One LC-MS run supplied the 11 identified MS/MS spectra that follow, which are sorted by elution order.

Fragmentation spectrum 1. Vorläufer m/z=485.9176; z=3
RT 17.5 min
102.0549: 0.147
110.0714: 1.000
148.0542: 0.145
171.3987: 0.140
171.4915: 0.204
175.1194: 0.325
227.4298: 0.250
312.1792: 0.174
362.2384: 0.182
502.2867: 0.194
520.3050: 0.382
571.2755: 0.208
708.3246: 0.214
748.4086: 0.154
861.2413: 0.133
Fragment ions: E immonium at 102.0549, H immonium at 110.0714, y1 at 175.1194, y2 at 312.1792, b1 at 362.2384, b3-H2O at 502.2867, b3 at 520.3050, y4 at 571.2755, y5 at 708.3246, b5 at 748.4086
Candidate peptides: {"(+304.21)-GASVEHVC(+57.02)HR": 0.99}
Measured neutral mass: 1454.731 Da
Order not shown by the fragments: A2-S3, V4-E5, V7-C8

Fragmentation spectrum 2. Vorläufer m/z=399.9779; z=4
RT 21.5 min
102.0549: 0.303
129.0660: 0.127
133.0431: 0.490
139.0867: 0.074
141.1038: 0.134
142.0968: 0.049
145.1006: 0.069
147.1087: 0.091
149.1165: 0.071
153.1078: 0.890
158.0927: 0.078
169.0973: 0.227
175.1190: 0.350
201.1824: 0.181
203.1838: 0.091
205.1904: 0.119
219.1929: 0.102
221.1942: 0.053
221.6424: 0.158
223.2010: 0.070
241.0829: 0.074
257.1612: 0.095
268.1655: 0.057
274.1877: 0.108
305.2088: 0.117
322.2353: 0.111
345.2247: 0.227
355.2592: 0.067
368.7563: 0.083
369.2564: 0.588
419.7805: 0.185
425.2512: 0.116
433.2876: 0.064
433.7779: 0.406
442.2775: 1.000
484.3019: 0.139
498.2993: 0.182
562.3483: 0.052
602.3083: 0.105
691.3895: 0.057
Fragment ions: E immonium at 102.0549, C(cam) immonium at 133.0431, internal-PA-CO at 141.1038, y1-NH3 at 158.0927, internal-PA at 169.0973, y1 at 175.1190, y4^2 at 221.6424, y2-NH3 at 257.1612, internal-PAV at 268.1655, y2 at 274.1877, y3 at 345.2247, b1^2 at 369.2564, y4-NH3 at 425.2512, b2^2 at 433.7779, y4 at 442.2775, b3^2 at 498.2993, y5 at 602.3083
Candidate peptides: {"(+304.21)-K(+304.21)EEC(+57.02)PAVR": 0.99}
Measured neutral mass: 1595.882 Da
Order not shown by the fragments: none

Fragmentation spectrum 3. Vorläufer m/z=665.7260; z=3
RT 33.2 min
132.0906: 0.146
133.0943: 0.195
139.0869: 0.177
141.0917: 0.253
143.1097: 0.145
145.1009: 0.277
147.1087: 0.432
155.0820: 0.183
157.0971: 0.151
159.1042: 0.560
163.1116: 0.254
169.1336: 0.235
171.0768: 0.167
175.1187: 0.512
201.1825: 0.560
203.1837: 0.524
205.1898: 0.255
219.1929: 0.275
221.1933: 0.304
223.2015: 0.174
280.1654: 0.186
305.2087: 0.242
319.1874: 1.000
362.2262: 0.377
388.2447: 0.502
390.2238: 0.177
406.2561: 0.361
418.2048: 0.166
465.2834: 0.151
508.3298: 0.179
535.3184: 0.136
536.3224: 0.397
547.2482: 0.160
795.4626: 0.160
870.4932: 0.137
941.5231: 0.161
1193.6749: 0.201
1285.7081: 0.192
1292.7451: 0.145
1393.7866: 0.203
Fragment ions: y1 at 175.1187, b1 at 406.2561, y3 at 418.2048, y4 at 547.2482, y11^2 at 795.4626, y7 at 1193.6749, y8 at 1292.7451, y9 at 1393.7866
Candidate peptides: {"(+304.21)-TPVTVTLK(+304.21)ENER": 0.99}
Measured neutral mass: 1994.156 Da
Order not shown by the fragments: P2-V3, T6-K8, N10-E11

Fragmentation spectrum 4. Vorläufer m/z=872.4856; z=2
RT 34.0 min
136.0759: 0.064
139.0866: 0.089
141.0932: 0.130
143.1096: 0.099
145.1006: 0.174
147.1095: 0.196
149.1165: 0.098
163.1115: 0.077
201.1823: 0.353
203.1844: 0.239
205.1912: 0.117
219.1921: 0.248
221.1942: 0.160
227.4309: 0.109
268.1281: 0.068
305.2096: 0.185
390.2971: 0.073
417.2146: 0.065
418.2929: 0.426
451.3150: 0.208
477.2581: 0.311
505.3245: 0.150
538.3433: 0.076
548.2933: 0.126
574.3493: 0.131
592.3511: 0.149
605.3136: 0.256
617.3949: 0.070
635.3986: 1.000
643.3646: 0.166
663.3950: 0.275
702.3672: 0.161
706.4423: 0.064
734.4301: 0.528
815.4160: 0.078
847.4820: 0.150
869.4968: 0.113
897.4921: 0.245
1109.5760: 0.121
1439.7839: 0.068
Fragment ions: Y immonium at 136.0759, whole tag at 305.2096, a1 at 390.2971, b1 at 418.2929, y1 at 451.3150, b2 at 505.3245, y2 at 538.3433, b3-H2O at 574.3493, b3 at 592.3511, y3-H2O at 617.3949, y3 at 635.3986, b4 at 663.3950, b5 at 734.4301, y5 at 847.4820, a6 at 869.4968, b6 at 897.4921, b8 at 1109.5760
Candidate peptides: {"(+304.21)-LSSAAYPDPSK(+304.21)": 0.99}
Measured neutral mass: 1742.957 Da
Order not shown by the fragments: P7-D8

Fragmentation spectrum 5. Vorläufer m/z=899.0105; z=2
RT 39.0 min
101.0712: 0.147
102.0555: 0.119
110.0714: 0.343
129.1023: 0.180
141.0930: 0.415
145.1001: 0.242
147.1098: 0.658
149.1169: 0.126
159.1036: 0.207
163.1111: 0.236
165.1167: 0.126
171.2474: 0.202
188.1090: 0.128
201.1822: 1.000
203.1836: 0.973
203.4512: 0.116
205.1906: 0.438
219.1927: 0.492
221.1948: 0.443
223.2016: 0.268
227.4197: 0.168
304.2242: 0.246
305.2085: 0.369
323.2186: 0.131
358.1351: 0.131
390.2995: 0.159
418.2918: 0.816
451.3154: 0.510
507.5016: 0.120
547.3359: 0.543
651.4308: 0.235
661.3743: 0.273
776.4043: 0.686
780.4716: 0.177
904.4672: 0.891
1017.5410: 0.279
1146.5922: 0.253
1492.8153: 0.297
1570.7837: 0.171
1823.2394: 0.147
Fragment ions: Q immonium at 101.0712, E immonium at 102.0555, whole tag at 305.2085, internal-NDQ at 358.1351, a1 at 390.2995, b1 at 418.2918, y1 at 451.3154, b2 at 547.3359, y3 at 651.4308, b3 at 661.3743, b4 at 776.4043, y4 at 780.4716, b5 at 904.4672, b6 at 1017.5410, b7 at 1146.5922
Candidate peptides: {"(+304.21)-LENDQIESLK(+304.21)": 0.99}
Measured neutral mass: 1796.006 Da
Order not shown by the fragments: S8-L9

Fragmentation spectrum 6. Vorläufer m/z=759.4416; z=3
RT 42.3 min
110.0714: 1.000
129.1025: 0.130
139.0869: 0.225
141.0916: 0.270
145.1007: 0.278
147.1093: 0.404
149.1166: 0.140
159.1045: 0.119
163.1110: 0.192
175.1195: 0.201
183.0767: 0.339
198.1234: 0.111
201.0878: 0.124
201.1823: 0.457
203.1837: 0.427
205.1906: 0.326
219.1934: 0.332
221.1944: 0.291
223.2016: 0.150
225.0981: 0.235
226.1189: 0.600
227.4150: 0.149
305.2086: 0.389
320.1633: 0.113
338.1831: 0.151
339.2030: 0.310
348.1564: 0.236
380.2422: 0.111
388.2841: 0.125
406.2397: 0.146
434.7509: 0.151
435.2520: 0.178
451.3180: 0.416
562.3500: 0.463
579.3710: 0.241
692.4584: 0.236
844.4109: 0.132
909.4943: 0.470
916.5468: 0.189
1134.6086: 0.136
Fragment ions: H immonium at 110.0714, b2-H2O at 183.0767, b2 at 201.0878, a3 at 320.1633, internal-ISH at 338.1831, internal-PQI at 339.2030, b3 at 348.1564, y1 at 451.3180, y2-NH3 at 562.3500, y2 at 579.3710, y3 at 692.4584, b5 at 909.4943, y5 at 916.5468, b7 at 1134.6086
Candidate peptides: {"(+42.01)-SAFEK(+304.21)PQIISHIQK(+304.21)": 0.99}
Measured neutral mass: 2275.303 Da
Order not shown by the fragments: S1-A2, E4-K5, P6-Q7, S10-H11

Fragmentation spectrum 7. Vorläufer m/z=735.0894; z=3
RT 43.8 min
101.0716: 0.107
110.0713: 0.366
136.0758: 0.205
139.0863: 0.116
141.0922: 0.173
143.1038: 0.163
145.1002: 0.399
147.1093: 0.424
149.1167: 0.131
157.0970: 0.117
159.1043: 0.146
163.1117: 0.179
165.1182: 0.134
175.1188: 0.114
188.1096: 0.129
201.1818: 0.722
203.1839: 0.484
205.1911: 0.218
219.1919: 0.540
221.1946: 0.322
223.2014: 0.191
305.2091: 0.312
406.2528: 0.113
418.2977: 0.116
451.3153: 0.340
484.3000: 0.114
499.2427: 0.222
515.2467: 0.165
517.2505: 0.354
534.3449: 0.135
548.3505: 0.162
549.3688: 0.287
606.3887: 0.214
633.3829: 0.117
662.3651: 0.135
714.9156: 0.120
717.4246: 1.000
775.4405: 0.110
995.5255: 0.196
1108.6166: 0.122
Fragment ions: Q immonium at 101.0716, Y immonium at 136.0758, y1 at 175.1188, whole tag at 305.2091, b1 at 406.2528, b3^2 at 484.3000, b6^2 at 633.3829, y6 at 662.3651, b7^2 at 714.9156, y7 at 775.4405, y9 at 995.5255, y10 at 1108.6166
Candidate peptides: {"(+304.21)-TK(+304.21)EQLGYIVFSGPR": 0.90}
Measured neutral mass: 2202.246 Da
Order not shown by the fragments: K2-E3, V9-P13

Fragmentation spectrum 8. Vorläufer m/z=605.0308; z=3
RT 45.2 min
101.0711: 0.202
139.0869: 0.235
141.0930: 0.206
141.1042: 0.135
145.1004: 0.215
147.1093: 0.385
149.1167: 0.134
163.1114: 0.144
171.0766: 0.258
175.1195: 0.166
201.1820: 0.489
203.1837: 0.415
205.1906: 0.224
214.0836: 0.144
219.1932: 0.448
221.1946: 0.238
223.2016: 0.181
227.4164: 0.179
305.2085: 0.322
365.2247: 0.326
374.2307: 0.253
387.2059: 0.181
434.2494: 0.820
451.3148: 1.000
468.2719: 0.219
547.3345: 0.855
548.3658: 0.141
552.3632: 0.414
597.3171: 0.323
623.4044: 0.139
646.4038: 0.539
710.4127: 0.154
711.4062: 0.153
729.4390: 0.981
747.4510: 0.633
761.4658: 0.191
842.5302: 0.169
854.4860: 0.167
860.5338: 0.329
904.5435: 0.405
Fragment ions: whole tag at 305.2085, b1 at 434.2494, y1 at 451.3148, y7-H2O^2 at 468.2719, b2 at 547.3345, y2 at 552.3632, y3 at 623.4044, b3 at 646.4038, b4-H2O at 729.4390, b4 at 747.4510, b5-H2O at 842.5302, y6 at 854.4860, b5 at 860.5338
Candidate peptides: {"(+304.21)-EIVTLVSGSATK(+304.21)": 0.99}
Measured neutral mass: 1812.071 Da
Order not shown by the fragments: S7-S9

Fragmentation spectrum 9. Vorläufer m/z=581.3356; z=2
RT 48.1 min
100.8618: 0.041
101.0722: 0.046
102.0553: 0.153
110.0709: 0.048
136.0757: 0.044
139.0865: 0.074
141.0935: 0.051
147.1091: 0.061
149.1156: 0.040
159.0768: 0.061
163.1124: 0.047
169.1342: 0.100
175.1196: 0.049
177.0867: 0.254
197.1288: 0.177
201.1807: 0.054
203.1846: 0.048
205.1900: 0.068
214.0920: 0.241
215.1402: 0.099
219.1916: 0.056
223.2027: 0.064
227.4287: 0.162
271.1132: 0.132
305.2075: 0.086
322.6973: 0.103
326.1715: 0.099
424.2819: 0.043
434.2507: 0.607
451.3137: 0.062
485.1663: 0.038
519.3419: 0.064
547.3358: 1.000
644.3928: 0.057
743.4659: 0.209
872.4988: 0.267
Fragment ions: E immonium at 102.0553, y2-H2O at 159.0768, internal-PV-CO at 169.1342, y2 at 177.0867, internal-PV at 197.1288, internal-LT at 215.1402, internal-PVE at 326.1715, b1 at 434.2507, a2 at 519.3419, b2 at 547.3358, b3 at 644.3928, b4 at 743.4659, b5 at 872.4988
Candidate peptides: {"(+304.21)-ELPVELTG": 0.99}
Measured neutral mass: 1160.657 Da
Order not shown by the fragments: T7-G8

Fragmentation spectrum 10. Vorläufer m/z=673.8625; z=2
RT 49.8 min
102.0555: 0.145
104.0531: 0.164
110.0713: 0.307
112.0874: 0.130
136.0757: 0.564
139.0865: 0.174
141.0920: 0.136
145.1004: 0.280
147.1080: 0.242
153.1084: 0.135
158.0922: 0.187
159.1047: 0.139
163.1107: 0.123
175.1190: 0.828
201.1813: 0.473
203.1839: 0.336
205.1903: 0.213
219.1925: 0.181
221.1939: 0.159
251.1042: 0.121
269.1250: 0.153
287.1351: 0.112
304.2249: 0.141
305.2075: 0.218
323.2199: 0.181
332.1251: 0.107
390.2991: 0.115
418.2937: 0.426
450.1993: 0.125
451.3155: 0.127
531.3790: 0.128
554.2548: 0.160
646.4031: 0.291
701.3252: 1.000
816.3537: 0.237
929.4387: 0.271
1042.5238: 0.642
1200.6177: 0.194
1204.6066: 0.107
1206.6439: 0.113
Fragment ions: E immonium at 102.0555, R-NH3 immonium at 112.0874, Y immonium at 136.0757, y1-NH3 at 158.0922, y1 at 175.1190, internal-SY at 251.1042, y2-NH3 at 287.1351, a1 at 390.2991, b1 at 418.2937, y3-NH3 at 450.1993, b2 at 531.3790, y4 at 554.2548, b3 at 646.4031, y5 at 701.3252, y6 at 816.3537, y7 at 929.4387
Candidate peptides: {"(+304.21)-LLDFSYER": 0.99}
Measured neutral mass: 1345.710 Da
Order not shown by the fragments: S5-E7

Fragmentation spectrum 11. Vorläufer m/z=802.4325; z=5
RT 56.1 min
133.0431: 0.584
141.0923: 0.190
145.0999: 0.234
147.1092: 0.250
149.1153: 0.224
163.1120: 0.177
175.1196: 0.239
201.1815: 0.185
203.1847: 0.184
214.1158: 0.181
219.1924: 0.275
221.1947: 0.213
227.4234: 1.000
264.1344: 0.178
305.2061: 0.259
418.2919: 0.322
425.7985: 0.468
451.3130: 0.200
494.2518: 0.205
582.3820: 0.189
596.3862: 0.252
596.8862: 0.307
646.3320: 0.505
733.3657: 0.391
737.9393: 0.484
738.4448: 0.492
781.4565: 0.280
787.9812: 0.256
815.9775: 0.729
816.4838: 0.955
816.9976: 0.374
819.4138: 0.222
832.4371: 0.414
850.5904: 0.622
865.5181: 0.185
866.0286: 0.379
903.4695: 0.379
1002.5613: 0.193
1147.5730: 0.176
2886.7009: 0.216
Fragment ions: C(cam) immonium at 133.0431, y1 at 175.1196, b1 at 418.2919, b2^2 at 425.7985, b5^2 at 596.3862, b5^2 M+1 at 596.8862, y5 at 646.3320, y6 at 733.3657, b8^2 at 737.9393, b8^2 M+1 at 738.4448, b10^2 at 815.9775, b10^2 M+1 at 816.4838, y7 at 832.4371, b2 at 850.5904, b11^2 at 865.5181, y8 at 903.4695
Candidate peptides: {"(+304.21)-LK(+304.21)PPFPADVGVFGC(+57.02)PTTVANVETVAVSPTIC(+57.02)R": 0.90}
Measured neutral mass: 4007.126 Da
Order not shown by the fragments: P3-F5, P6-D8, V9-G10, F12-V24, P28-C31

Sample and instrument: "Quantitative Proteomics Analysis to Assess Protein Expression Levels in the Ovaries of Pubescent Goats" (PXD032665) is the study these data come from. The sample was obtained from Capra hircus. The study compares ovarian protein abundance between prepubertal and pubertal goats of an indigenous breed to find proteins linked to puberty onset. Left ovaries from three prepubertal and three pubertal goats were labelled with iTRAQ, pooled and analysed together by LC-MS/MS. The sample: strain: Anhui white goat; material: ovary; itraq mix: prepubertal and pubertal ovaries. Peptides were produced with trypsin as the protease. Source instrument: Q Exactive HF.